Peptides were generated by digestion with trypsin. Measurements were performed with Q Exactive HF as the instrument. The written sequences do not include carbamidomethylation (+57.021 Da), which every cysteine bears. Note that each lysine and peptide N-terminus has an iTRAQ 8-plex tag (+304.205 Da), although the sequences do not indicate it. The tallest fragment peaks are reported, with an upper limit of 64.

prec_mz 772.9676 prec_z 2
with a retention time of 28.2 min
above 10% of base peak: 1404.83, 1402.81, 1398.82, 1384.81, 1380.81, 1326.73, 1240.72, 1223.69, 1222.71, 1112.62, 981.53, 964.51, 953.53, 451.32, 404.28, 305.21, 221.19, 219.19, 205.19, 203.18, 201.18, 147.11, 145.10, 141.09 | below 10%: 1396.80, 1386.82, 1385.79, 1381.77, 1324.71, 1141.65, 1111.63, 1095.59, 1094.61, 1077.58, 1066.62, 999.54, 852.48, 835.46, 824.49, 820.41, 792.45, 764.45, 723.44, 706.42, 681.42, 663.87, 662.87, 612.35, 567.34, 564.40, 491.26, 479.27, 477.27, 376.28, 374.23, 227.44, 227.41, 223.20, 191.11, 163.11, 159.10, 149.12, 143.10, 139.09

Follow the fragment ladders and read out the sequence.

With m/z 772.9676 and charge 2+, the precursor has a neutral mass of 1543.921 Da.

y ions: C-terminus first, starting mass water plus a proton (19.018):
y1 451.32: +432.30 = K(+304.21)
y2 564.40: +113.08 = L/I
y? 1141.65: +577.25 = a gap of unknown composition
What remains between the final y ion and the whole peptide (MH+)? 403.28 = V with the terminal +304.21

Reading the b ions from the N-terminus, with a proton (1.007) as the start:
b1 404.28: +403.27 = V with the terminal +304.21
b2 567.34: +163.06 = Y
b3 723.44: +156.10 = R
b4 852.48: +129.04 = E
b5 981.53: +129.05 = E
b6 1094.61: +113.08 = L/I
The last b ion falls 432.31 short of MH+ minus water, which corresponds to K(+304.21)

So the match is VYREELK, and its mass works out to 1543.918 Da. These steps cannot tell L from I.

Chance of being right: 98%
Matched peaks:
cleaved tag	305.21
a1	376.28
b1	404.28
y1	451.32
b5^2	491.26
y2	564.40
b2	567.34
b3-NH3	706.42
b3	723.44
precursor-NH3^2	764.45
b4-NH3	835.46
b4	852.48
a5	953.53
b5-NH3	964.51
b5	981.53
a6	1066.62
b6-NH3	1077.58
b6	1094.61
y6	1141.65